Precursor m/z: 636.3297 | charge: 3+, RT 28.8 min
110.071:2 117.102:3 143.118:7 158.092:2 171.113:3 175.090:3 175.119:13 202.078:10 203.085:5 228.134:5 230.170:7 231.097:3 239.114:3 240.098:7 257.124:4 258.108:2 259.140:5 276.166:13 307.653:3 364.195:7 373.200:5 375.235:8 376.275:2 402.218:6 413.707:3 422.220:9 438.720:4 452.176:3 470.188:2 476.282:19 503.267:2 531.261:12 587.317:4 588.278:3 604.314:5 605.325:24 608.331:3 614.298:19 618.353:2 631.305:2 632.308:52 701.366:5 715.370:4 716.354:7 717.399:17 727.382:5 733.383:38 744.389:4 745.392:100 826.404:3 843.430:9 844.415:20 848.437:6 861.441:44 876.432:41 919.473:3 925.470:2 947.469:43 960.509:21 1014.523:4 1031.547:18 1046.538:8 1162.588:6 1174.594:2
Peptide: [TMT6plex]-GDETLMAVQQETVTR
ID confidence: confident
PTMs: a TMT 6/10/11-plex tag on the N-terminus
Molecular formula: C76[13C]4H136N21[15N]O29S
Intensity explained: 90%
Backbone bonds with an ion: 13 of 14
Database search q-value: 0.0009
Precursor neutral mass: 1905.967 Da
Residues the ladder does not order: G1-D2
Assignments:
AV-CO internal 143.118
y1-NH3 158.092
AV internal 171.113
MA-CO internal 175.090
y1 175.119
MA internal 203.085
VQ internal 228.134
intact tag 230.170
ET internal 231.097
QE-H2O internal 240.098
QQ internal 257.124
QE internal 258.108
y2-NH3 259.140
y2 276.166
y3 375.235
b2 402.218
y7-H2O++ 422.220
y4 476.282
a3 503.267
b3 531.261
y5-H2O 587.317
a4 604.314
y5 605.325
b4-H2O 614.298
b4 632.308
y6-H2O 715.370
y6-NH3 716.354
a5 717.399
b5-H2O 727.382
y6 733.383
b5 745.392
y7-H2O 843.430
y7-NH3 844.415
a6 848.437
y7 861.441
b6 876.432
a7 919.473
b7 947.469
y8 960.509
y9-NH3 1014.523
y9 1031.547
b8 1046.538
y10 1162.588
b9 1174.594

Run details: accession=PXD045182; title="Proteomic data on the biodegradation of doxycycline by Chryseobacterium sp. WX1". The origin of the sample is Chryseobacterium sp. P567. The sample: strain: WX1; material: cells; time: 24 h; medium: doxycycline degradation medium. The proteins underwent trypsin digestion. Acquired on Orbitrap Exploris 480 with HCD.